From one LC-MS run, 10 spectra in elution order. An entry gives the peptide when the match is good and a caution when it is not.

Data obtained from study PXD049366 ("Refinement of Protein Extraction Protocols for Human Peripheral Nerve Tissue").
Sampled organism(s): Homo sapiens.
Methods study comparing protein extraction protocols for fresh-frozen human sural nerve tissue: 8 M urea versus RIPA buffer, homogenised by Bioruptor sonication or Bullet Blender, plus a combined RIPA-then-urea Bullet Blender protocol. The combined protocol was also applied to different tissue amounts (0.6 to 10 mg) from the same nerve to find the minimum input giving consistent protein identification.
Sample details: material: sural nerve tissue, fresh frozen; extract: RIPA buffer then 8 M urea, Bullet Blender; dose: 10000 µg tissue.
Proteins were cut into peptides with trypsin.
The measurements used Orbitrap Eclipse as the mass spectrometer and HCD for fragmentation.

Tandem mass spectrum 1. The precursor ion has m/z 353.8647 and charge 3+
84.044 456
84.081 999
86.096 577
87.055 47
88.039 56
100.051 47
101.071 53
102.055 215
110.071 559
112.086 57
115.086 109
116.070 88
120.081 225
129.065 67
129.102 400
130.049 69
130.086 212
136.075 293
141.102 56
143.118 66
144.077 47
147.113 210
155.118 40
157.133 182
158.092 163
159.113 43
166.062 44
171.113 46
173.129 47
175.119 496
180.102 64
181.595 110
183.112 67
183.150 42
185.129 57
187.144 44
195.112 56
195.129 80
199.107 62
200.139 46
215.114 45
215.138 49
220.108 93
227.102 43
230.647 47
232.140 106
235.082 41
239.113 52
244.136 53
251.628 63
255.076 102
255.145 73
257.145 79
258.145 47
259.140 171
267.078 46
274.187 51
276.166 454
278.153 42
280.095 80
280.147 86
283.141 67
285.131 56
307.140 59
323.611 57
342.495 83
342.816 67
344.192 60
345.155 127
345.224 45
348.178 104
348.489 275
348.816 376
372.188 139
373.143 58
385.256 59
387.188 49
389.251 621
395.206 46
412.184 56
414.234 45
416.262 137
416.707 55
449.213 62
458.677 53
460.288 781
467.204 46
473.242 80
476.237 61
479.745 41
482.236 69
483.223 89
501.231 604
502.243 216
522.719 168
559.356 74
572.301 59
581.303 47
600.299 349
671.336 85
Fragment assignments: 84.044 imm E-H2O, 84.081 imm K-NH3, 86.096 imm L/I, 88.039 imm D, 102.055 imm E, 112.086 imm R-NH3, 158.092 y1-NH3, 175.119 y1, 195.129 y3^2+, 230.647 y4^2+, 259.140 y2-NH3, 276.166 y2, 283.141 b3-H2O, 344.192 a4, 372.188 b4, 389.251 y3, 460.288 y4, 483.223 b5-H2O, 501.231 b5, 559.356 y5, 572.301 a6, 600.299 b6, 671.336 b7
Interpretation: KGDAEVAITR
Assignment confidence: high, 99%
Formula: C44H78N14O16
Monoisotopic mass: 1058.5720 Da
Observed mass: 1058.572 Da
Order taken from the database: K1-A4

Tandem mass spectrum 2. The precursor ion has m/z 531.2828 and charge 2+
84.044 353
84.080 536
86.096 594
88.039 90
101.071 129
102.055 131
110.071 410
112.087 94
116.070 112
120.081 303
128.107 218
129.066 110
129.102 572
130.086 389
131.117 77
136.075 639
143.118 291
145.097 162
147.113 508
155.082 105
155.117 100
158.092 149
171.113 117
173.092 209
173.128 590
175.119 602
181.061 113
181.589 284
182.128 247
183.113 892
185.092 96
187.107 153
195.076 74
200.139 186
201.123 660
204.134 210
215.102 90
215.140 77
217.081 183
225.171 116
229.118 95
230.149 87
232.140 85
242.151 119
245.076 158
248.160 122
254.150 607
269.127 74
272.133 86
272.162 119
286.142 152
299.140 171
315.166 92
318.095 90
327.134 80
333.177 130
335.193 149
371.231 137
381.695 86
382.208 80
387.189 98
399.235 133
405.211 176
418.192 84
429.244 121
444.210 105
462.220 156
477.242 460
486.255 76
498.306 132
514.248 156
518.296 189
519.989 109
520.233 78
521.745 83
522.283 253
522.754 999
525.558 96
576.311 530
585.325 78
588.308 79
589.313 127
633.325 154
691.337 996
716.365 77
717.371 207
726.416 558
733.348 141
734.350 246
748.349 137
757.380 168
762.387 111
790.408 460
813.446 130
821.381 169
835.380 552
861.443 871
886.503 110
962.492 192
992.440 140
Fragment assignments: 88.039 imm D, 112.087 imm R-NH3, 158.092 y1-NH3, 173.128 a2, 175.119 y1, 183.113 b2-H2O, 201.123 b2, 254.150 b3-H2O, 272.133 y2-NH3, 272.162 b3, 286.142 internal AVD, 371.231 b4, 387.189 y7-NH3^2+, 477.242 y4, 486.255 b5, 522.283 p-H2O^2+, 576.311 y5, 585.325 b6, 691.337 y6, 790.408 y7, 861.443 y8, 962.492 y9
Interpretation: VTAVDVSTNR
Assignment confidence: high, 99%
Formula: C43H76N14O17
Monoisotopic mass: 1060.5513 Da
Observed mass: 1060.551 Da
Order taken from the database: S7-N9
Likely also present: RLEVLDSTK (2+, m/z 530.80): 147.113 y1, 248.160 y2, 335.193 y3, 399.235 b3, 498.306 b4, 726.416 b6, 813.446 b7

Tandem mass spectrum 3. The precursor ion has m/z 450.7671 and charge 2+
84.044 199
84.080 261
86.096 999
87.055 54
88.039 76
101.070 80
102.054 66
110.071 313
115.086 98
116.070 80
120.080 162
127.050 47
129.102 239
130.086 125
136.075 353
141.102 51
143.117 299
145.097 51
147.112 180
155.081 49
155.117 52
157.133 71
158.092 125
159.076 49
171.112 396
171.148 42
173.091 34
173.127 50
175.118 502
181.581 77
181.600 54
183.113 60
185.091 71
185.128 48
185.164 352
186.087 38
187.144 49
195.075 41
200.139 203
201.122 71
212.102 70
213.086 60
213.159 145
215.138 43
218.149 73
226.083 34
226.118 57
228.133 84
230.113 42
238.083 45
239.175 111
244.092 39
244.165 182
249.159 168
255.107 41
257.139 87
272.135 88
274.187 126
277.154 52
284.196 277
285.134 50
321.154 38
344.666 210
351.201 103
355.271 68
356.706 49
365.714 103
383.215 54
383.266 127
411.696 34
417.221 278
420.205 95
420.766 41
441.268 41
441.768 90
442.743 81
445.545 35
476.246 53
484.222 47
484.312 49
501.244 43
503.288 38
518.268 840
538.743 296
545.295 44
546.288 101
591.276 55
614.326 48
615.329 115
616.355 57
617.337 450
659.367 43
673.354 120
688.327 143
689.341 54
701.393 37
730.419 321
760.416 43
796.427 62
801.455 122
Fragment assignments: 86.096 imm L/I, 87.055 imm N, 143.117 a2, 157.133 internal AL-CO, 158.092 y1-NH3, 159.076 internal TG, 171.112 b2, 173.127 internal VT-CO, 175.118 y1, 183.113 internal VT-H2O, 185.128 internal AL, 185.164 internal LV-CO, 186.087 internal AN, 201.122 internal VT, 212.102 internal TGA-H2O, 213.159 internal LV, 230.113 internal TGA, 272.135 y2-NH3, 284.196 b3, 355.271 a4, 356.706 y7-H2O^2+, 365.714 y7^2+, 383.266 b4, 417.221 y4, 484.312 b5, 501.244 y5-NH3, 518.268 y5, 617.337 y6, 730.419 y7, 801.455 y8
Interpretation: VALVTGANR
Assignment confidence: high, 99%
Formula: C38H69N13O12
Monoisotopic mass: 899.5189 Da
Observed mass: 899.520 Da
Order taken from the database: G6-N8

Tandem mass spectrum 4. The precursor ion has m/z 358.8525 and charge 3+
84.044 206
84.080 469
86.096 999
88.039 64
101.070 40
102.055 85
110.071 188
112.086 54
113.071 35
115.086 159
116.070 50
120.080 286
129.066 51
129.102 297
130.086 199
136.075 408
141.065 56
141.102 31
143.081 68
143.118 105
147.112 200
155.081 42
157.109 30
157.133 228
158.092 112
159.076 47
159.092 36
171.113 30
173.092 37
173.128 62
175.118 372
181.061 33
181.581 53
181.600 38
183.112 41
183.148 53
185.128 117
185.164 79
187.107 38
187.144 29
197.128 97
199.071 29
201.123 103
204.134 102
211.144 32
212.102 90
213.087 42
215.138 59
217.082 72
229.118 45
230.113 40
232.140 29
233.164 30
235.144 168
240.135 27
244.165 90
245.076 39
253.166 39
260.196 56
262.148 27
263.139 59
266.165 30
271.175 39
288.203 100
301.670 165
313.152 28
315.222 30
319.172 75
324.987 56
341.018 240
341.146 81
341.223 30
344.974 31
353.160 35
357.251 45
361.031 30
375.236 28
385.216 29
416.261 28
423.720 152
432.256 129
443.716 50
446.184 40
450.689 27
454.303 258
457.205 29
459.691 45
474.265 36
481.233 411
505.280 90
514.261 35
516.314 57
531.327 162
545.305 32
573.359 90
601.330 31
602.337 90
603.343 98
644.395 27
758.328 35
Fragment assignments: 84.044 imm E-H2O, 86.096 imm L/I, 88.039 imm D, 102.055 imm E, 112.086 imm R-NH3, 157.109 y1-H2O, 158.092 y1-NH3, 175.118 y1, 201.123 a2, 229.118 b2, 262.148 y2, 266.165 y5^2+, 319.172 y3, 423.720 y8^2+, 432.256 y4, 481.233 y9^2+, 531.327 y5
Interpretation: LDAEDVIGSR
Assignment confidence: high, 99%
Formula: C44H75N13O18
Monoisotopic mass: 1073.5353 Da
Observed mass: 1073.536 Da
Order taken from the database: A3-D5

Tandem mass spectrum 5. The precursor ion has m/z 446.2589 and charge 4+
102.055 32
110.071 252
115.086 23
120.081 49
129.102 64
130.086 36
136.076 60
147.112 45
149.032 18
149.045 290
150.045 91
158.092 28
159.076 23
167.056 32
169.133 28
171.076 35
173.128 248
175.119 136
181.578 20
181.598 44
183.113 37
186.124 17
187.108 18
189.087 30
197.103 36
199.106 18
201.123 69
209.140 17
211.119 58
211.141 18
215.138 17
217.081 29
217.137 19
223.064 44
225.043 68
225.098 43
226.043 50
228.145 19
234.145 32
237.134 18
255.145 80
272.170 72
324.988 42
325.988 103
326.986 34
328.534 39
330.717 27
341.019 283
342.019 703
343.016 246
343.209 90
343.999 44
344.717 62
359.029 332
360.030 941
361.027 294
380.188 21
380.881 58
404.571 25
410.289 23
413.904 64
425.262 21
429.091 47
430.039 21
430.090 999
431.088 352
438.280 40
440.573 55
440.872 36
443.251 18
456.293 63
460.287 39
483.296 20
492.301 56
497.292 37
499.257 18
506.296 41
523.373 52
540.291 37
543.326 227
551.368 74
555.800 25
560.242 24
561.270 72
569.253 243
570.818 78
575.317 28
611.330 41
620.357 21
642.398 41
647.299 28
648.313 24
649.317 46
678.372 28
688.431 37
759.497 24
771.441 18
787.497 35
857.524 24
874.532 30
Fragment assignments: 102.055 imm E, 110.071 imm H, 158.092 y1-NH3, 175.119 y1, 211.119 b2-NH3, 228.145 b2, 255.145 y2-NH3, 272.170 y2, 343.209 y3, 344.717 b6^2+, 380.881 b10^3+, 410.289 a4, 413.904 b11^3+, 438.280 b4, 456.293 y4, 497.292 b9-H2O^2+, 506.296 b9^2+, 523.373 a5, 543.326 y5, 551.368 b5, 570.818 b10^2+, 620.357 b11^2+, 642.398 y6, 688.431 b6, 759.497 a7, 771.441 y7, 787.497 b7, 874.532 b8
Interpretation: ARPILHVSHEVSIAPR
Assignment confidence: high, 99%
Formula: C79H132N26O21
Monoisotopic mass: 1781.0060 Da
Observed mass: 1781.006 Da
Order taken from the database: A1-R2, P3-I4

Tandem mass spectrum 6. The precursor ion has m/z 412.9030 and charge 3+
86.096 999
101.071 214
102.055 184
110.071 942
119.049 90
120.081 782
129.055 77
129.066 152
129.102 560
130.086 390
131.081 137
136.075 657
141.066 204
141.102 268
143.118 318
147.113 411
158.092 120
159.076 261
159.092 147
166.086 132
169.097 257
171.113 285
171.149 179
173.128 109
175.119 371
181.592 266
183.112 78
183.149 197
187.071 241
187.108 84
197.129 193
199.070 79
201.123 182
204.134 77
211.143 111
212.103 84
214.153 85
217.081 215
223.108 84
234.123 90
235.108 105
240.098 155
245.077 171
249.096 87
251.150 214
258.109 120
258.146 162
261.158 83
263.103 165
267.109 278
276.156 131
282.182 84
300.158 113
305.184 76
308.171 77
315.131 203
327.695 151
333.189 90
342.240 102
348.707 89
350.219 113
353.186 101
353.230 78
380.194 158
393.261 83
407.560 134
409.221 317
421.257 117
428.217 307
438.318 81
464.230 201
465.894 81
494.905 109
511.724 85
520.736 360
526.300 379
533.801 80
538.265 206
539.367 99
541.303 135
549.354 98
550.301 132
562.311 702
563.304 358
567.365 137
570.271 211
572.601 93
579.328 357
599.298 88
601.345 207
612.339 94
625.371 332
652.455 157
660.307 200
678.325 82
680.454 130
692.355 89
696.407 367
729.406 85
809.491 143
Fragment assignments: 86.096 imm L/I, 101.071 imm Q, 102.055 imm E, 110.071 imm H, 129.102 y1-H2O, 130.086 y1-NH3, 143.118 a2, 147.113 y1, 171.113 b2, 258.146 y2-H2O, 276.156 y2, 300.158 b3, 315.131 internal GEQ, 348.707 y6^2+, 350.219 internal VIH, 380.194 internal IHE, 421.257 internal AVIH, 428.217 b4, 526.300 y4, 533.801 y9^2+, 541.303 b5, 562.311 y10^2+, 612.339 b6, 625.371 y5, 696.407 y6, 809.491 y7
Interpretation: LGEQIAVIHEK
Assignment confidence: high, 99%
Formula: C55H93N15O17
Monoisotopic mass: 1235.6874 Da
Observed mass: 1235.687 Da
Order taken from the database: I8-H9

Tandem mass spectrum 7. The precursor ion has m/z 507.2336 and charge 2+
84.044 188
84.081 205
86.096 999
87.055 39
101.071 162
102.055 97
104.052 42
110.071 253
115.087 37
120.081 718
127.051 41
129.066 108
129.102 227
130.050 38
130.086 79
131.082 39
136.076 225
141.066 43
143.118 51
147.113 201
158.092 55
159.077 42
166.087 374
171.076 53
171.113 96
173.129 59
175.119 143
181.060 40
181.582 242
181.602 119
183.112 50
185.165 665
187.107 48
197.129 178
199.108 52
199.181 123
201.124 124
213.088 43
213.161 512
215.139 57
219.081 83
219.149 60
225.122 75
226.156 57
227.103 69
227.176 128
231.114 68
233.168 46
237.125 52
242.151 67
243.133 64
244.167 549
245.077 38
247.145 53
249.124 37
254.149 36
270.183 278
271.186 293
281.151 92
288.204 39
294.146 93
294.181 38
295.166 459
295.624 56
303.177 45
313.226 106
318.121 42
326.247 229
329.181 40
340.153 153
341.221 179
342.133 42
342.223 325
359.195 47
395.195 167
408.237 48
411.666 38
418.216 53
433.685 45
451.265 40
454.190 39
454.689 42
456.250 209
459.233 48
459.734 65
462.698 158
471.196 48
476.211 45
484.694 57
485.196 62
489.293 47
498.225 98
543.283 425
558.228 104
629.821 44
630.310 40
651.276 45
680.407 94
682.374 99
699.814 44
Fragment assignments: 84.044 a1, 84.081 imm K-NH3, 86.096 imm L/I, 101.071 imm Q, 104.052 imm M, 129.102 y1-H2O, 130.086 y1-NH3, 147.113 y1, 197.129 a2, 225.122 b2, 226.156 y2-H2O, 244.167 y2, 340.153 b3, 359.195 y3, 456.250 y4, 471.196 b4, 498.225 p-H2O^2+, 543.283 y5, 558.228 b5
Interpretation: (pyro)-QLDMSPDPK
Assignment confidence: high, 99%
Formula: C43H68N10O16S
Monoisotopic mass: 1012.4535 Da
Observed mass: 1012.453 Da
Order taken from the database: Q1-L2

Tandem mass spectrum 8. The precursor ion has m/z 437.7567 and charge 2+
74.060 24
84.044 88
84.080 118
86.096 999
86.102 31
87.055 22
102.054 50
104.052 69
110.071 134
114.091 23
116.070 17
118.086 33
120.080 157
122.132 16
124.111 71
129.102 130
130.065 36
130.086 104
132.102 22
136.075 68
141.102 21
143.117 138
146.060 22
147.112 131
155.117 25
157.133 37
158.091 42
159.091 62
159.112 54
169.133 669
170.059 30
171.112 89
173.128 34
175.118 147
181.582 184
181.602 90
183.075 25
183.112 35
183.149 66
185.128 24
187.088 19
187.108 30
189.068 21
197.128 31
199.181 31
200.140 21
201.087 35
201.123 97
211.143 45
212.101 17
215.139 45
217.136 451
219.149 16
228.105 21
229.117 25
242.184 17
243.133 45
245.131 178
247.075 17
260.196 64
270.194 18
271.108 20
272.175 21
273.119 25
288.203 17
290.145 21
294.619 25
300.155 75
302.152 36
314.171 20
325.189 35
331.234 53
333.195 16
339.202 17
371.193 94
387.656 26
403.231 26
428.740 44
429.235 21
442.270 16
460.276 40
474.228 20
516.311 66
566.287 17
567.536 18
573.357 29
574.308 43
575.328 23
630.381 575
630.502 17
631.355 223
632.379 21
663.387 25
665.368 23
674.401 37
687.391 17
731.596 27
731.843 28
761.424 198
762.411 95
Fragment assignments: 84.044 imm E-H2O, 84.080 imm K-NH3, 86.096 imm L/I, 102.054 imm E, 104.052 imm M, 129.102 y1-H2O, 130.086 y1-NH3, 147.112 y1, 217.136 a2, 242.184 y2-H2O, 245.131 b2, 260.196 y2, 300.155 internal GLE, 302.152 b3, 314.171 internal LEA, 331.234 y3, 371.193 internal GLEA, 442.270 y4-H2O, 460.276 y4, 573.357 y5, 630.381 y6, 761.424 y7
Interpretation: LMGLEALK
Assignment confidence: high, 99%
Formula: C39H71N9O11S
Monoisotopic mass: 873.4994 Da
Observed mass: 873.499 Da
Order taken from the database: none

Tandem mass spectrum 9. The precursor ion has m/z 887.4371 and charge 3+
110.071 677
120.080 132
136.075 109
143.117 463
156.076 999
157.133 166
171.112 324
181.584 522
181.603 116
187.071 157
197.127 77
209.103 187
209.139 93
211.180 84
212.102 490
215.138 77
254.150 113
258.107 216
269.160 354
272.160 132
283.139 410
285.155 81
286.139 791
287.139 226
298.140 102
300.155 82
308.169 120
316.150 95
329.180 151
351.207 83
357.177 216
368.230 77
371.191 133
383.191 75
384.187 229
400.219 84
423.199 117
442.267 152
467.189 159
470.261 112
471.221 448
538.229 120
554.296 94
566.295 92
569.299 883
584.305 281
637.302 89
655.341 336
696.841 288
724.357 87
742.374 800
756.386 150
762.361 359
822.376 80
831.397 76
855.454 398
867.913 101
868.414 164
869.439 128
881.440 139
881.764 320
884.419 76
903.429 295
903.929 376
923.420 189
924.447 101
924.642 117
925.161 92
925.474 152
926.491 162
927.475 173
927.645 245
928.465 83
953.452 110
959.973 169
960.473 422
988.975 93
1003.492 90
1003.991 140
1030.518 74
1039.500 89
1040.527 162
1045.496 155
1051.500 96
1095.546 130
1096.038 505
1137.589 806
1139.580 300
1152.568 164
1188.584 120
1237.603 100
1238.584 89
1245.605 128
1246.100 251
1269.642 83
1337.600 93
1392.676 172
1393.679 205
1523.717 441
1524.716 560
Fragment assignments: 110.071 imm H, 143.117 a2, 171.112 b2, 285.155 b3, 855.454 y7, 867.913 b17^2+, 868.414 b17^2+ iso1, 881.440 p-H2O^3+, 881.764 p-NH3^3+, 903.429 b18^2+, 903.929 b18^2+ iso1, 926.491 y8, 1188.584 y22^2+, 1245.605 y23^2+, 1246.100 y23^2+ iso1, 1524.716 b15
Interpretation: GLNGGVSQVANEM(ox)NHLPAHSQSLQR
Assignment confidence: low, 60%
Observed mass: 2659.289 Da

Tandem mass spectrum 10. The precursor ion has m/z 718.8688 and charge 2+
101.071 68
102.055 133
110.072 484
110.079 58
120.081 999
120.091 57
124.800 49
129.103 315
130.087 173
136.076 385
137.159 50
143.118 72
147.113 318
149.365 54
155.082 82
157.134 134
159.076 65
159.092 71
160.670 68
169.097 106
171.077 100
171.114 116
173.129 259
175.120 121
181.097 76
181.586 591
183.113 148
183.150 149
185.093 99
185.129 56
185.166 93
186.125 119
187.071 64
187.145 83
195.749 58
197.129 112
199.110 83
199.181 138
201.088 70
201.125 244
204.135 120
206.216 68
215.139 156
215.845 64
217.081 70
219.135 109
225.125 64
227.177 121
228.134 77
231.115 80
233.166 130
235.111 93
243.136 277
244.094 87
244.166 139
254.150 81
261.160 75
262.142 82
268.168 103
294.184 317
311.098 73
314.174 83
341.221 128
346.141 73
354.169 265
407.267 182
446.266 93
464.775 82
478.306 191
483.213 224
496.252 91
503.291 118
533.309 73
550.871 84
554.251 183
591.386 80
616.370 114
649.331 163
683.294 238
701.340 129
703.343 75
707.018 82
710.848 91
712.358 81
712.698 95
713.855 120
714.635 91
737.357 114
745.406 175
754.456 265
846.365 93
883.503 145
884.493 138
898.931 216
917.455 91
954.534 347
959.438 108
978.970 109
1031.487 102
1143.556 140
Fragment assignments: 101.071 imm Q, 102.055 imm E, 120.081 imm F, 129.103 y1-H2O, 130.087 y1-NH3, 136.076 imm Y, 147.113 y1, 294.184 y2, 314.174 internal LEA, 354.169 b3, 407.267 y3, 478.306 y4, 483.213 b4, 554.251 b5, 591.386 y5, 683.294 b6, 754.456 y6, 846.365 b7, 883.503 y7, 954.534 y8, 959.438 b8, 1143.556 b10
Interpretation: (pyro)-QELEAEYLAIFK
Assignment confidence: high, 98%
Formula: C68H101N13O21
Monoisotopic mass: 1435.7235 Da
Observed mass: 1435.723 Da
Order taken from the database: Q1-L3